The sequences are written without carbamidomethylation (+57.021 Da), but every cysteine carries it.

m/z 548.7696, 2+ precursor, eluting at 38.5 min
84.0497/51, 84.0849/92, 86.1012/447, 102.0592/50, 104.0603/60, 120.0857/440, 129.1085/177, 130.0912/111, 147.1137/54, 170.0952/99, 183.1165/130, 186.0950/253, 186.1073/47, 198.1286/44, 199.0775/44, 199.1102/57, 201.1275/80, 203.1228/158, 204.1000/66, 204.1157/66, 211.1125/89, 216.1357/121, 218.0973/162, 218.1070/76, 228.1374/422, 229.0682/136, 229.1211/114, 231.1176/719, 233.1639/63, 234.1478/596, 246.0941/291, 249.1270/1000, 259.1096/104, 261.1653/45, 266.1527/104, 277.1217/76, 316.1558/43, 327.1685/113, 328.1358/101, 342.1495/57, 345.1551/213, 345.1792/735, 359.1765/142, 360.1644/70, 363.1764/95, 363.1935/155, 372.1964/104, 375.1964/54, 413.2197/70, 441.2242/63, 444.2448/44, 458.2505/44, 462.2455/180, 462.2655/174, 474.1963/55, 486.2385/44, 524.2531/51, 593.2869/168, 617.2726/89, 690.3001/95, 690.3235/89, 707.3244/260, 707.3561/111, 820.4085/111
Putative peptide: EFLNMVESK
Conf.: 99%
Modifications: none | Theoretical neutral mass: 1095.5270 Da | Precursor error: -2.2 ppm | Explained intensity: 44% | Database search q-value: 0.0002 | Protein match: Threonine--tRNA ligase (thrS, P56071) | Protein positions: 598-606 | Organism: Helicobacter pylori | Order not fixed by the main ion series: E1-F2
Fragment assignments:
102.06 a1
130.09 y1-NH3
147.11 y1
216.14 y2-H2O
234.15 y2
249.13 a2
259.11 b2-H2O
277.12 b2
316.16 internal VES
342.15 internal MVE-H2O
345.18 y3-H2O
359.18 internal LNM
360.16 internal MVE
363.19 y3
372.20 b3-H2O
444.24 y4-H2O
458.25 internal LNMV
462.27 y4
486.24 b4-H2O
593.29 y5
617.27 b5-H2O
690.32 y6-NH3
707.32 y6
820.41 y7

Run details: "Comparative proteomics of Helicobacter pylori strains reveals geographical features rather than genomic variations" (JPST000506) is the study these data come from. Recorded for this sample: organism: Helicobacter pylori. Digest: trypsin.